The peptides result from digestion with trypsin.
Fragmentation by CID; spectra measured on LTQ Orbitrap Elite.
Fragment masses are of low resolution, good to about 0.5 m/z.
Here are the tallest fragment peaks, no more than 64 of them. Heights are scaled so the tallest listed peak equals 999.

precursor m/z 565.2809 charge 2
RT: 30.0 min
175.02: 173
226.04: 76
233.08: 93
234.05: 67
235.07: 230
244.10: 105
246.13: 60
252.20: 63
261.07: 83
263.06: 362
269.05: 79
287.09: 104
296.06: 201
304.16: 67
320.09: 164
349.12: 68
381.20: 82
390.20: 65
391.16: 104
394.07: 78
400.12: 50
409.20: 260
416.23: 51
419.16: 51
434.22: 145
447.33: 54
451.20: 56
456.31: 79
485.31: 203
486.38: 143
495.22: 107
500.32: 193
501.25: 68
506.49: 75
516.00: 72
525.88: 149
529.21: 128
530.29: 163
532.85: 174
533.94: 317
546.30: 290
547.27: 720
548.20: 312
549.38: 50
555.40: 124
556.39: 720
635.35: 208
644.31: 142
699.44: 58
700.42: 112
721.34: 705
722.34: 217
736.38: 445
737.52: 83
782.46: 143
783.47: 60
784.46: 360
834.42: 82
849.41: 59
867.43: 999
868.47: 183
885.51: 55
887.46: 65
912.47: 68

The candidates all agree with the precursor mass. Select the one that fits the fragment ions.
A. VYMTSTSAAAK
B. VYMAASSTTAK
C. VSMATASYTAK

Pick A, VYMTSTSAAAK. Matched fragment ions of the b and y series: 11 for A, 7 for B and 2 for C.

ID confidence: 0.99
Assignments:
a2	235.07
b2-NH3	246.13
b2	263.06
b3	394.07
y9++	434.22
y5	447.33
b4	495.22
y6-H2O	530.29
p-H2O++	556.39
y7	635.35
y8	736.38
y8 M+1	737.52
y9-H2O	849.41
y9	867.43
y9 M+1	868.47
b9	912.47